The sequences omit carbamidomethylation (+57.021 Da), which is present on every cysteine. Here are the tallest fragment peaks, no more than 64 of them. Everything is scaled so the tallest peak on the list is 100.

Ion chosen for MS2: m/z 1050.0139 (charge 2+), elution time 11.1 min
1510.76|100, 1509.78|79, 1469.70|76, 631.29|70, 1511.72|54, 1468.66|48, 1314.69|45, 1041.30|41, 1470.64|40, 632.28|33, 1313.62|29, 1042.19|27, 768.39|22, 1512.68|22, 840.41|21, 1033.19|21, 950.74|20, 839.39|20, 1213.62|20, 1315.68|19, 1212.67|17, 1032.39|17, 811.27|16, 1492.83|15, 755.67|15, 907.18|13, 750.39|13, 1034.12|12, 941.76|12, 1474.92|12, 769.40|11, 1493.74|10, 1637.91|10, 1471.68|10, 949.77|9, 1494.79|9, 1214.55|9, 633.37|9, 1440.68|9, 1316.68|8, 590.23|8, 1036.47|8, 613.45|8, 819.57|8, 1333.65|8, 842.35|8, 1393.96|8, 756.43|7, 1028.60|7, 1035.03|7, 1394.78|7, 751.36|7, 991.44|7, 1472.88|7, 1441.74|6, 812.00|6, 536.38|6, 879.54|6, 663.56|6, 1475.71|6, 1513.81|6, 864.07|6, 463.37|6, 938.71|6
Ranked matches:
  VTSSSQPVTCNVAHPATNTK: 99%
Molecular formula: C86H143N27O32S
Error: +0.9 ppm
Matched intensity: 37%
Cleavages seen: 7 of 19
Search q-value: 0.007
Stretches of unproven order: V1-S5, P7-V8, C10-V12, A13-H14, P15-A16, T17-K20
Peak labels: 463.37: y4, 631.29: y6, 839.39: y8, 1212.67: y11, 1313.62: y12, 1509.78: y14, 755.67: y14^2+, 1637.91: y15, 819.57: y15^2+, 590.23: b6, 1468.66: b14, 613.45: y6-H2O, 750.39: y7-H2O, 991.44: y19-H2O^2+, 1440.68: a14, 768.39: y7 or b8-H2O, 1041.30: parent-H2O^2+, 632.28: y6 isotope

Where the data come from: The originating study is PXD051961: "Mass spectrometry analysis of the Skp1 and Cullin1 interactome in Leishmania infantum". The sample originates from Leishmania infantum. Conditions of this sample: material: promastigote cells; genotype: parental Cas9 T7 (untagged control); treatment: anti-myc pull-down, no bait (control); extract: anti-myc immunoprecipitate, on-bead tryptic digest. Enzymatic digestion was performed using trypsin. Fragmentation was carried out by CID, with LTQ Orbitrap Velos as the instrument. MS2 resolution: low (0.5 m/z tolerance).